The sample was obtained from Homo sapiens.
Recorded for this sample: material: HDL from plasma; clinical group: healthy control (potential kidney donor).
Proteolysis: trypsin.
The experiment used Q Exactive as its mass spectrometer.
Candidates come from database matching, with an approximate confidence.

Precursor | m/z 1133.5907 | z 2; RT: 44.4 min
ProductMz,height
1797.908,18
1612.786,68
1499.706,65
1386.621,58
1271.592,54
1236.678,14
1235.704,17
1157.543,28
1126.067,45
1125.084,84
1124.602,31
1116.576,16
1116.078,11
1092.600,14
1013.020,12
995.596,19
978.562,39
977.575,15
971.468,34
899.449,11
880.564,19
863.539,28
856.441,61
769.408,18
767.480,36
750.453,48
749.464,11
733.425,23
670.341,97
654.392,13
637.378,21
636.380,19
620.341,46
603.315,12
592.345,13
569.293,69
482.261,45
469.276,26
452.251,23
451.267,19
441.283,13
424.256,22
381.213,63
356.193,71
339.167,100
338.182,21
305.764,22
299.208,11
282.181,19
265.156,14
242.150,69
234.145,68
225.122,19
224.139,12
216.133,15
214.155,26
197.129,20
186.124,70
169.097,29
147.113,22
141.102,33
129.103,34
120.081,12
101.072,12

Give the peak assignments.
a1 at 101.072, F immonium at 120.081, y1-H2O at 129.103, y1 at 147.113, a2 at 214.155, y2-H2O at 216.133, b2-H2O at 224.139, b2-NH3 at 225.122, y2 at 234.145, b2 at 242.150, LK(+57.02) internal at 299.208, b3-H2O at 338.182, b3-NH3 at 339.167, b3 at 356.193, y3 at 381.213, a4 at 441.283, b4-H2O at 451.267, b4-NH3 at 452.251, b4 at 469.276, y4 at 482.261, y5 at 569.293, b5-H2O at 636.380, b5 at 654.392, y6 at 670.341, b6-H2O at 749.464, b6-NH3 at 750.453, b6 at 767.480, y7 at 769.408, y8 at 856.441, b7-NH3 at 863.539, b7 at 880.564, y15^2 at 899.449, y9 at 971.468, b8-H2O at 977.575, b8-NH3 at 978.562, b8 at 995.596, y17^2 at 1013.020, b9-NH3 at 1092.600, parent-NH3^2 at 1125.084, y10 at 1157.543, y11 at 1271.592, y12 at 1386.621, y13 at 1499.706, y14 at 1612.786, y15 at 1797.908

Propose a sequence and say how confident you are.
QLNLK(+57.02)LLDNWDSVTSTFSK
Confidence in the match: 90%
Could also be: none close

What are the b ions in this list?
b2, b3, b4, b5, b6, b7 and b8.